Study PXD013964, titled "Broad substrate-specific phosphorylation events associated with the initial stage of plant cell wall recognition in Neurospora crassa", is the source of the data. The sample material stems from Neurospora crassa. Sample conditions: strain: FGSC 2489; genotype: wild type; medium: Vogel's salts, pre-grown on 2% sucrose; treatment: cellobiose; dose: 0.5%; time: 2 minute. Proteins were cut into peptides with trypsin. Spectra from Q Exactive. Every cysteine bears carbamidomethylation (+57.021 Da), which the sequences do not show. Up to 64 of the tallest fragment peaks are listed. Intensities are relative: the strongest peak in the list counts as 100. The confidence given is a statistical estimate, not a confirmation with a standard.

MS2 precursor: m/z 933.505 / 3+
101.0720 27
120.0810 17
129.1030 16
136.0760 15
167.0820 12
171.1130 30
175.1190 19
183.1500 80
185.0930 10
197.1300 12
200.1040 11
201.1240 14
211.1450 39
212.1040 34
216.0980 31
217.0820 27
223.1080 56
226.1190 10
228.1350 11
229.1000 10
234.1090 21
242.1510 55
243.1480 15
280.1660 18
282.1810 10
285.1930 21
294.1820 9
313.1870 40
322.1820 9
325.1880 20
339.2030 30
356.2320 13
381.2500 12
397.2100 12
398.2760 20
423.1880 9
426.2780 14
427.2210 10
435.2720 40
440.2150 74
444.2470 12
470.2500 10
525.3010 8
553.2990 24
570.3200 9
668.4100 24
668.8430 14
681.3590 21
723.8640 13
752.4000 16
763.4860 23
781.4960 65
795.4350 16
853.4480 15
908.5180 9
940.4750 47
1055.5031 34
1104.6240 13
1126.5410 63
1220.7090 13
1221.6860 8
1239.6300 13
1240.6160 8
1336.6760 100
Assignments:
175.12,y1
435.27,y3
752.40,y6
853.45,y7
427.22,y7 2+
940.48,y8
1055.50,y9
1126.54,y10
1239.63,y11
1336.68,y12
668.84,y12 2+
171.11,b2
242.15,b3
313.19,b4
426.28,b5
668.41,b7
781.50,b8
1220.71,b12
723.86,y13-H2O 2+
763.49,b8-H2O
285.19,a4
398.28,a5
183.15,internal IP-CO
200.10,internal GAA
211.15,internal IP
212.10,internal PN
217.08,internal TD
226.12,internal QP
228.14,internal IN
243.15,internal NK
282.18,internal PIA
325.19,internal IPN
339.20,internal IQP
356.23,internal INK
397.21,internal PIAD
440.22,internal PNLD
553.30,internal PNLDI
681.36,internal PNLDIQ
101.07,imm(Q)
120.08,imm(F)
Rank 1: LGAAINKIPNLDIQPIADSTTTDLFR at M+1
Match probability: 0.45
Runners-up: LGAAINKIPNLDIQ(deam)PIADSTTTDLFR 0.20; LGAAINKIPN(deam)LDIQPIADSTTTDLFR 0.20
Species: Neurospora crassa